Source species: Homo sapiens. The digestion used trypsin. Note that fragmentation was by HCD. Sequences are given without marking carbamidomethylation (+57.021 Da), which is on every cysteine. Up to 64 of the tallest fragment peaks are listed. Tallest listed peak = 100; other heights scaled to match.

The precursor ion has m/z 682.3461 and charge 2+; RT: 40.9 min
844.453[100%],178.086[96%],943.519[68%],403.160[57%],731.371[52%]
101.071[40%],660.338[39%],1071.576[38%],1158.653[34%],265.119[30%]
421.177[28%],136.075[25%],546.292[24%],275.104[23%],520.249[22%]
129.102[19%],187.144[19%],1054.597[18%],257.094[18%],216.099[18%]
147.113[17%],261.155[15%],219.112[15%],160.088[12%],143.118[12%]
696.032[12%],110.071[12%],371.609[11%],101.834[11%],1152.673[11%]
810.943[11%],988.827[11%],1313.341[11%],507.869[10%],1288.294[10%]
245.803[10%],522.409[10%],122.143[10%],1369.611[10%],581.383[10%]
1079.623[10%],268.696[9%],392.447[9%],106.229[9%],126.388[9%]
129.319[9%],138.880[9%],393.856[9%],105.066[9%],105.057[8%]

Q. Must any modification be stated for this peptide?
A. Yes. Modification(s): acetylation on the N-terminus.

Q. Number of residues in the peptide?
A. 12 amino acid residues.

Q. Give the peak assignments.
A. immonium Q (101.071), y1-18 (129.102), immonium Y (136.075), y1 (147.113), a1 (178.086), internal SQ (216.099), y2 (261.155), a2 (265.119), b2-18 (275.104), b3-18 (403.160), b3 (421.177), b4 (520.249), y5 (546.292), y6 (660.338), y7 (731.371), y8 (844.453), y9 (943.519), y10 (1071.576)

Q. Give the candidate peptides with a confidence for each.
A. [+42.0106]-YSQVLANGLDNK, probability 99%

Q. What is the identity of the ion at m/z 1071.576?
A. For m/z 1071.576, the assignment is y10: the last 10 residues (QVLANGLDNK), charge 1+.

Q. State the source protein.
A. Small ribosomal subunit protein uS13 (RPS18, P62269), residues 95 to 106.

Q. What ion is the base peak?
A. The peak at m/z 844.453 is assigned to y8, which represents the last 8 residues (LANGLDNK), charge 1+.